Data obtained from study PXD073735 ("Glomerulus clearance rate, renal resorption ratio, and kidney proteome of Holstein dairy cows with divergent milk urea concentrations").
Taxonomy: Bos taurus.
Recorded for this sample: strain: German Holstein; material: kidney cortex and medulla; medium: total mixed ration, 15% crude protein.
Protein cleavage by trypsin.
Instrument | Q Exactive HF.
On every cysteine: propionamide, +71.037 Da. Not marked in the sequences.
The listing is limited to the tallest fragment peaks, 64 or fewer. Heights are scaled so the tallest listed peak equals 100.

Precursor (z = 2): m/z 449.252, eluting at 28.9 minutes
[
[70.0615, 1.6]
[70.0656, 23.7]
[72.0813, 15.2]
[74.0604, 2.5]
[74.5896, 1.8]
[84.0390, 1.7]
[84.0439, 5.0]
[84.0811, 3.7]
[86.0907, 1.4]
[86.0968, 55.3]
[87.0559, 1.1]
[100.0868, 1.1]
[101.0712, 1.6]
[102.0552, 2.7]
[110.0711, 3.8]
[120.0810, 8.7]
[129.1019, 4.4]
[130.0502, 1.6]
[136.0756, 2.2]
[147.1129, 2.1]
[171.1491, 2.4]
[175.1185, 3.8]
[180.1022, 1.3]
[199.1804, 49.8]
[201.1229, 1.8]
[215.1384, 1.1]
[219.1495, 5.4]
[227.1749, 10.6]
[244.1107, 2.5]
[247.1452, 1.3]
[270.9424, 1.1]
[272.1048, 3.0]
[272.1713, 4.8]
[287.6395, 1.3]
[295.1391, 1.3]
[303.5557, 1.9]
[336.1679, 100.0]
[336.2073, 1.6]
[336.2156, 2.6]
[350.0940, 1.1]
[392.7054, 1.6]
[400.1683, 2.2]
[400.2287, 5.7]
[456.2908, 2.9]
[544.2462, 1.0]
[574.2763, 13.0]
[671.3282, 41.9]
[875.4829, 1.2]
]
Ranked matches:
* LLPCQPR: 99%
PTMs: only the fixed ones | Monoisotopic mass: 896.4902 Da | Bonds covered: 6 of 6 | Source protein: Na(+)/H(+) exchange regulatory cofactor NHE-RF3 (PDZK1, Q3T0X8) | Location: 235-241 | Organism: Bos taurus | Precursor neutral mass: 896.489 Da
Peak labels:
m/z 175.1185: y1
m/z 272.1713: y2
m/z 400.2287: y3
m/z 574.2763: y4
m/z 287.6395: y4^2+
m/z 671.3282: y5
m/z 336.1679: y5^2+
m/z 392.7054: y6^2+
m/z 227.1749: b2
m/z 199.1804: a2
m/z 244.1107: PC-CO internal
m/z 272.1048: PC internal
m/z 70.0656: imm P
m/z 84.0439: imm Q-NH3
m/z 86.0968: imm L/I
m/z 101.0712: imm Q